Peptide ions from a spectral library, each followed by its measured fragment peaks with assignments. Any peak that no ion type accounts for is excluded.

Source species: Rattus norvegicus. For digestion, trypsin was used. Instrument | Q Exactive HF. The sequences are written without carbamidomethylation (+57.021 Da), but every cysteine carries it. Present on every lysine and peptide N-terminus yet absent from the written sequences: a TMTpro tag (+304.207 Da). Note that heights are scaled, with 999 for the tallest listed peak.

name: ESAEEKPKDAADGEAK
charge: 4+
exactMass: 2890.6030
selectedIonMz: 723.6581
                  m/e    relative abundance            annotation
             305.2142                    44               tag ion
             434.2567                    41                    b1
             451.3195                    49                    y1
             522.3564                    49                    y2
             708.4209                   304                    y4
             721.3688                    30                    b4
             823.4476                   130                    y5
             850.4109                    51                    b5
             894.4847                    41                    y6
             965.5224                   105                    y7
            1080.5474                    24                    y8
            1282.7108                   112                    b6
            1609.9034                   130                   y10
            1927.0933                   190                    b9
            1998.1311                    52                   b10
            2069.1682                   102                   b11
            2184.1951                   346                   b12
            2370.2578                    31                   b14
            2891.6084                   999                parent
END
Posterior probability: 99%

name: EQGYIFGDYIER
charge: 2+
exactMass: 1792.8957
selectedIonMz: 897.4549
                  m/e    relative abundance            annotation
             112.0869                    12            imm. R-NH3
             120.0808                    40                imm. F
             136.0756                    78                imm. Y
             158.0923                    17                y1-NH3
             175.1189                   175                    y1
             287.1349                    30                y2-NH3
             304.1615                    17                    y2
             305.2144                    36               tag ion
             320.1242                    30          FGD internal
             336.1189                    13          GDY internal
             349.1505                    12          QGY internal
             400.2190                    15                y3-NH3
             406.2621                    37                    a1
             417.2458                    19                    y3
             434.2570                   126                    b1
             483.1874                    12         FGDY internal
             534.3220                    16                    a2
             562.3161                    51                    b2
             563.2820                    16                y4-NH3
             580.3090                   497                    y4
             619.3372                    61                    b3
             678.3090                    19                y5-NH3
             695.3369                    24                    y5
             752.3575                    52                    y6
             754.4059                    60                    a4
             782.4008                   175                    b4
             867.4897                    18                    a5
             882.4039                    16                y7-NH3
             895.4848                   143                    b5
             899.4260                    78                    y7
            1012.5102                    56                    y8
            1042.5535                    45                    b6
            1099.5745                    12                    b7
            1175.5737                    34                    y9
            1214.6013                   138                    b8
            1232.5953                    97                   y10
            1343.6313                    51               y11-NH3
            1360.6537                   124                   y11
            1377.6642                    32                    b9
            1793.9019                   999                parent
END
Posterior probability: 99%

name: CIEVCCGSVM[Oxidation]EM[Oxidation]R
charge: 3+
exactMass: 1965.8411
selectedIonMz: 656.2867
                  m/e    relative abundance            annotation
             175.1188                    64                    y1
             258.1559                    53              y2-CH4SO
             260.1062                    19           VC internal
             287.0807                    41      CGS-H2O internal
             305.0913                    22          CGS internal
             305.2143                    37               tag ion
             321.0683                    29           CC internal
             322.1541                    35                    y2
             387.1984                    33              y3-CH4SO
             437.2498                    36                    a1
             451.1967                    36                    y3
             465.2448                   427                    b1
             534.2338                    97              y4-CH4SO
             550.3339                   108                    a2
             578.3288                   358                    b2
             598.2320                    78                    y4
             633.3022                    73              y5-CH4SO
             679.3767                    93                    a3
             697.3000                    49                    y5
             707.3715                   999                    b3
             720.3343                    78              y6-CH4SO
             777.3556                   266              y7-CH4SO
             778.4450                    63                    a4
             784.3331                    41                    y6
             788.4292                    30                b4-H2O
             806.4395                   331                    b4
             841.3534                   124                    y7
             937.3857                   218              y8-CH4SO
             938.4752                    26                    a5
             966.4702                    71                    b5
            1001.3845                    85                    y8
            1097.4165                   141              y9-CH4SO
            1161.4133                    45                    y9
            1196.4849                    28             y10-CH4SO
END
Posterior probability: 99%

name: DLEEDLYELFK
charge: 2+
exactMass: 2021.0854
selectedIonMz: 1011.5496
                  m/e    relative abundance            annotation
             120.0807                    29                imm. F
             136.0757                    49                imm. Y
             293.1134                    18           YE internal
             305.2144                   100               tag ion
             406.1967                    14          LYE internal
             420.2414                   248                    b1
             451.3198                   299                    y1
             505.3304                    21                    a2
             533.3256                    83                    b2
             598.3884                   265                    y2
             634.3727                    28                    a3
             662.3682                   161                    b3
             711.4726                   234                    y3
             763.4156                    25                    a4
             791.4104                   113                    b4
             822.5038                    28                y4-H2O
             840.5146                   166                    y4
             888.4261                    17                b5-H2O
             906.4371                   568                    b5
             991.5256                    39                    a6
            1001.5071                    14                b6-H2O
            1003.0461                    65          parent-NH3²⁺
            1003.5793                   156                    y5
            1019.5215                   350                    b6
            1116.6627                   163                    y6
            1154.5916                    58                    a7
            1164.5765                    19                b7-H2O
            1182.5850                   251                    b7
            1231.6895                    70                    y7
            1283.6332                    45                    a8
            1293.6158                    23                b8-H2O
            1311.6282                   445                    b8
            1360.7318                    62                    y8
            1396.7190                    26                    a9
            1406.7034                    17                b9-H2O
            1424.7122                   245                    b9
            1489.7769                    42                    y9
            1543.7852                    22                   a10
            1571.7803                    94                   b10
            1602.8571                    63                   y10
            2022.0923                   999                parent
END
Posterior probability: 99%

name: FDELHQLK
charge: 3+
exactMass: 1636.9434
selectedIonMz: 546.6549
                  m/e    relative abundance            annotation
             110.0711                   999                imm. H
             120.0807                    26                imm. F
             223.1551                    17        LH-CO internal
             251.1500                    35           LH internal
             266.1245                    72           HQ internal
             305.2144                    50               tag ion
             379.2086                    35          LHQ internal
             424.2879                    18                    a1
             451.3195                   331                    y1
             452.2824                    49                    b1
             564.4034                   342                    y2
             567.3092                   258                    b2
             668.3553                    99                    a3
             674.4518                    43                y3-H2O
             675.4354                   117                y3-NH3
             692.4621                   232                    y3
             696.3517                   704                    b3
             781.4404                   169                    a4
             809.4354                   687                    b4
             829.5202                   159                    y4
             918.4994                    67                    a5
             942.6042                    16                    y5
             946.4947                   154                    b5
            1046.5574                    34                    a6
            1074.5529                   131                    b6
            1187.6310                    22                    b7
END
Posterior probability: 99%

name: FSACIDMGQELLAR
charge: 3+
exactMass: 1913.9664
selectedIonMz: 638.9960
                  m/e    relative abundance            annotation
             158.0923                    39                y1-NH3
             175.1188                   215                    y1
             186.0871                    65           GQ internal
             219.0796                    66        DM-CO internal
             229.1181                    80           ID internal
             229.1292                    45                y2-NH3
             243.1338                    26           EL internal
             246.1269                    90        CI-CO internal
             246.1559                   160                    y2
             247.0745                    32           DM internal
             258.1083                    32           QE internal
             274.1218                    28           CI internal
             305.2141                    43               tag ion
             315.1297                    71          GQE internal
             342.2135                    37                y3-NH3
             359.2400                   138                    y3
             389.1488                    99          CID internal
             424.2874                    44                    a1
             428.2135                    28         GQEL internal
             452.2824                   219                    b1
             472.3238                   219                    y4
             511.3192                    27                    a2
             521.3041                   194                b2-H2O
             539.3146                   385                    b2
             582.3560                   156                    a3
             592.3407                   223                b3-H2O
             601.3663                   276                    y5
             610.3514                   871                    b3
             711.4134                    51                y6-H2O
             712.3979                    64                y6-NH3
             729.4251                   206                    y6
             742.3870                   234                    a4
             769.4233                    63                y7-NH3
             770.3813                   868                    b4
             786.4461                   999                    y7
             855.4706                    29                    a5
             883.4660                    96                    b5
             900.4580                    28                y8-NH3
             917.4866                   608                    y8
             998.4923                   528                    b6
            1014.5020                    31                y9-H2O
            1015.4887                    63                y9-NH3
            1032.5134                   780                    y9
            1129.5299                    32                    b7
            1145.5979                   159                   y10
            1186.5533                    37                    b8
            1359.6396                    53               y12-NH3
END
Posterior probability: 99%